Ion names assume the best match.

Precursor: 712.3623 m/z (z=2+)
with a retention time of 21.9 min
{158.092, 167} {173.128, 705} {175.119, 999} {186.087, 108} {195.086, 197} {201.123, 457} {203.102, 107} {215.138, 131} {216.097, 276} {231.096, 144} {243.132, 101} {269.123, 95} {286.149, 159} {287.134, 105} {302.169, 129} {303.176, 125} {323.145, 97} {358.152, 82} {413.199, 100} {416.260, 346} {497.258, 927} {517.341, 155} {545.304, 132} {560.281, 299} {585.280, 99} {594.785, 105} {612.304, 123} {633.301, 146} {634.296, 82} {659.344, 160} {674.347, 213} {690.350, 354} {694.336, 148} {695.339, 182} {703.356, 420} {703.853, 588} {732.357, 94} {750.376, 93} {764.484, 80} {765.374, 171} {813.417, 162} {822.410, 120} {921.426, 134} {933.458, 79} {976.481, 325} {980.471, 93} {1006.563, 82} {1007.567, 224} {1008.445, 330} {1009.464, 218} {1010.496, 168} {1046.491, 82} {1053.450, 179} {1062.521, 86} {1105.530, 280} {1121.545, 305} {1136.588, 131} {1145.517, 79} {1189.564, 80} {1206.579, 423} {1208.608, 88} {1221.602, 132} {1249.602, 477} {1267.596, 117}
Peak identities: 158.092 -> y(1)-NH3 | 173.128 -> a(2) | 175.119 -> y(1) | 201.123 -> b(2) | 203.102 -> internal-TE-CO | 215.138 -> internal-LT | 231.096 -> internal-TE | 243.132 -> internal-EI | 286.149 -> y(2)-NH3 | 302.169 -> b(3) | 303.176 -> y(2) | 413.199 -> b(4)-H2O | 416.260 -> y(3) | 497.258 -> y(7)(2+) | 545.304 -> y(4) | 612.304 -> y(9)(2+) | 674.347 -> y(5) | 703.356 -> p-H2O(2+) | 703.853 -> p-NH3(2+) | 750.376 -> b(6) | 813.417 -> y(6)-NH3 | 976.481 -> y(7)-NH3 | 1105.530 -> y(8)-NH3 | 1121.545 -> b(9) | 1206.579 -> y(9)-NH3 | 1221.602 -> a(10) | 1249.602 -> b(10)
Top candidate: SLTEYREEIQR 99%
Mods: none; Molecular formula: C60H98N18O22; Calculated monoisotopic mass: 1422.7103 Da; Precursor mass error: -0.2 ppm; Intensity explained: 61%; Cleavages seen: 8 of 10; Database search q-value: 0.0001; Neutral mass: 1422.710 Da; Residues whose order the peaks leave open: S1-L2, Y5-R6

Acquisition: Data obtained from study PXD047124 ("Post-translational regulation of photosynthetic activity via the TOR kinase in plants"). Sample source (organism): Nicotiana benthamiana. Conditions of this sample: material: leaf; treatment: biotin labelling; time: 2 h; extract: streptavidin enrichment of biotinylated proteins. The sample was digested using trypsin. Setup: Q Exactive, HCD.